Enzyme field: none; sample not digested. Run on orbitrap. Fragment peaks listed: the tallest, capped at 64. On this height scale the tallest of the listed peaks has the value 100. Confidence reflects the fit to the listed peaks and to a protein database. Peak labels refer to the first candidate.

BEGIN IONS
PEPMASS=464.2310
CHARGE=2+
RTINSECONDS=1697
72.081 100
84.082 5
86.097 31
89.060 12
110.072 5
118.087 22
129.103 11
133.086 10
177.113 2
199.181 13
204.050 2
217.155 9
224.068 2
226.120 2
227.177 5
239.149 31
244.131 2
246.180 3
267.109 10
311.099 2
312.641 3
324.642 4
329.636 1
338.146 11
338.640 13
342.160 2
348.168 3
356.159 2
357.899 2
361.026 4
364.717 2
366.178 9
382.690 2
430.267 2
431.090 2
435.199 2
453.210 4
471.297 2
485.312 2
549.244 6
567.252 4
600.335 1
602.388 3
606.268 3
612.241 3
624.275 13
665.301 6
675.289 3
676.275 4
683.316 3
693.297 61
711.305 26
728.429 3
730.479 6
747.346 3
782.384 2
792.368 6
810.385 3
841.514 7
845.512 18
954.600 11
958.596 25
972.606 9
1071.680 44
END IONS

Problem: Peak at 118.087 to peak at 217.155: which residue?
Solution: The spacing comes out at 99.068. That corresponds to valine (V), residue mass 99.068.

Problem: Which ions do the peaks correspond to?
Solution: 118.087: y1 +V; 217.155: y2 +V; 267.109: b2 +HE; 366.178: b3 +V; 453.210: b4 +S; 567.252: b5 +N; 624.275: b6 +G; 312.641: b6 2+; 711.305: b7 +S; 356.159: b7 2+; 348.168: b3-H2O; 435.199: b4-H2O; 549.244: b5-H2O; 606.268: b6-H2O; 693.297: b7-H2O; 792.368: b8-H2O; 683.316: a7; 226.120: internal GSV-H2O; 244.131: internal GSV; 72.081: imm(V); 110.072: imm(H)

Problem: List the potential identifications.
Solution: {"HEVSNGSVV": 0.99}